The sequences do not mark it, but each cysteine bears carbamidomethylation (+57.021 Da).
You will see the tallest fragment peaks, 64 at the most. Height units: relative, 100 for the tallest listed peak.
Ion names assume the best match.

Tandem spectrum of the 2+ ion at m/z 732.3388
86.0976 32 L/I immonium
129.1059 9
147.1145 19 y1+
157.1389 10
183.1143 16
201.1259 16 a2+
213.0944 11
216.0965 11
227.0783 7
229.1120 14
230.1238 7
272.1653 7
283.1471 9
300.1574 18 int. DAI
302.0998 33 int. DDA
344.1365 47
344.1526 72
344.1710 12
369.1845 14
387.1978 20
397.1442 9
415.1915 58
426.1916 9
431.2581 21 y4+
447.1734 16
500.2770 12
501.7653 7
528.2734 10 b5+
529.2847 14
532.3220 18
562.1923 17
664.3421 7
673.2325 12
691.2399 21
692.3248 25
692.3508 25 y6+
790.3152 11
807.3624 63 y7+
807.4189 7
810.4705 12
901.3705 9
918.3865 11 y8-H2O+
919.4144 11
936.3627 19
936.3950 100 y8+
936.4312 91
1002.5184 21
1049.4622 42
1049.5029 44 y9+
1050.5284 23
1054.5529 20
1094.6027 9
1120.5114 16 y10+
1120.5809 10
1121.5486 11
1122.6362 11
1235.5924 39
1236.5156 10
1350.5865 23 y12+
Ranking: {"LDDAIEDCTNAVK": "99%"}
Mods: only the fixed ones; Molecular formula: C59H98N16O25S; Theoretical neutral mass: 1462.6610 Da; Intensity explained: 34%; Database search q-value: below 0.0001; Protein's organism: Homo sapiens; Neutral mass: 1462.663 Da; Order taken from the database: C8-T9, N10-V12

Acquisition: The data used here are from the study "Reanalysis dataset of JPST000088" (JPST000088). Organism of origin: Homo sapiens. Proteolysis: trypsin. Data were collected on TripleTOF 5600.